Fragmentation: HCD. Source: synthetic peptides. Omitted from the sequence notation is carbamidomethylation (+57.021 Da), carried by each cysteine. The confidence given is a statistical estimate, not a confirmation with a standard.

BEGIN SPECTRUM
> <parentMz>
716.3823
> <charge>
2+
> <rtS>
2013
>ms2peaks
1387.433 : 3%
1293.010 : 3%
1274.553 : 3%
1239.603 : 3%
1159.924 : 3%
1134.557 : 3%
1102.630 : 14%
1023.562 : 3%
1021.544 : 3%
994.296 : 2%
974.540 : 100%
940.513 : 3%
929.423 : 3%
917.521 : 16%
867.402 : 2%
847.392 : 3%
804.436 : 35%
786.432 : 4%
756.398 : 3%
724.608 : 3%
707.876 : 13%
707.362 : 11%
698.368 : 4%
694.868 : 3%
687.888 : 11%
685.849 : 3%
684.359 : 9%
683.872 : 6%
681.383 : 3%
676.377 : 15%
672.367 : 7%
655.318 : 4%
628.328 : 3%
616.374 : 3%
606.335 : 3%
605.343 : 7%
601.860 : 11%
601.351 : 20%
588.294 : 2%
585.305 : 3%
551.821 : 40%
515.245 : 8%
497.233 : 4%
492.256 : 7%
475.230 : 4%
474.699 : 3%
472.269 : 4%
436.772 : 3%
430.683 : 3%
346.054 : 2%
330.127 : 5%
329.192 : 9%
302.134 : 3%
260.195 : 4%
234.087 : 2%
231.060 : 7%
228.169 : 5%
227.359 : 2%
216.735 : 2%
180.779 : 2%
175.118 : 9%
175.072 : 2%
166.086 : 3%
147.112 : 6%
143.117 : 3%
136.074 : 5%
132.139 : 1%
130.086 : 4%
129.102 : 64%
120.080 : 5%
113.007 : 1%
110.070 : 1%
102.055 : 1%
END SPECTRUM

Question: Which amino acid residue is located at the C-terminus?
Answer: R = arginine.

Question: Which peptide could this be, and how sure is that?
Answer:
- DDVKGIQALYGPR, 0.99

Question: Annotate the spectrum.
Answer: 136.074: immonium Y; 175.118: y1; 228.169: internal-VK; 231.060: b2; 302.134: a3; 329.192: y3; 330.127: b3; 475.230: y4-NH3; 492.256: y4; 497.233: b5-H2O; 515.245: b5; 551.821: y10++; 601.351: y11++; 605.343: y5; 628.328: b6; 676.377: y6; 707.876: precursor-NH3++; 756.398: b7; 804.436: y7; 917.521: y8; 940.513: b9; 974.540: y9; 1102.630: y10

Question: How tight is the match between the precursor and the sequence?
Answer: The calculated value is m/z 716.3832, and the resulting error is -1.2 ppm.

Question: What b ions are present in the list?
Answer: b2, b3, b5, b6, b7 and b9.